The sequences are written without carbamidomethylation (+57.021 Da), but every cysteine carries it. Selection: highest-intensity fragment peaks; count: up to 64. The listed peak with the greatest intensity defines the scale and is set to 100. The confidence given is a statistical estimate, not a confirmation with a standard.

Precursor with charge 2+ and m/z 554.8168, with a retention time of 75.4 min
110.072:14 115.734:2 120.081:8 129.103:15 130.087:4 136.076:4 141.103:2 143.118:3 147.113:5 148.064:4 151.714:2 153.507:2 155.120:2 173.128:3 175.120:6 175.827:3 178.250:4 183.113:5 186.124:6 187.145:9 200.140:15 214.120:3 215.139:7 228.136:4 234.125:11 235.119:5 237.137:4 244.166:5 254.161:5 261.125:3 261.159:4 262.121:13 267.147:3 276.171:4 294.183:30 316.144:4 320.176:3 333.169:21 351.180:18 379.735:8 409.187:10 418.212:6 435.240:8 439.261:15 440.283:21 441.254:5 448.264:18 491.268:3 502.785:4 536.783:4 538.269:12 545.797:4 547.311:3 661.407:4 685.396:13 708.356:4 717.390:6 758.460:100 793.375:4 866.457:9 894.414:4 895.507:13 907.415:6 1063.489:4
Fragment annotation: 175.120 y_1, 435.240 y_3, 661.407 y_5, 758.460 y_6, 379.735 y_6++, 448.264 y_7++, 214.120 b_2, 351.180 b_3, 320.176 y_2-H2O, 418.212 y_3-NH3, 333.169 b_3-H2O, 186.124 a_2, 235.119 int HP, 237.137 int VH, 261.125 int PY, 110.072 imm H, 136.076 imm Y
Possible sequences:
- NVHPIIPYR	99%
Modified residues: none | Formula: C52H81N15O12 | Error: +0.1 ppm | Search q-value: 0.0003 | Source protein: Uncharacterized protein Y92H12BR.3 (Y92H12BR.3, Q9BPN8) | Protein's organism: Caenorhabditis elegans

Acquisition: Source organism: Caenorhabditis elegans. The sample: material: whole body; genotype: wild type; treatment: Pseudomonas lurida MYb11; time: 12 h post L4 (young adult); medium: peptone-free medium plates. The enzyme used for digestion was trypsin. Acquisition: HCD on Orbitrap Fusion Lumos.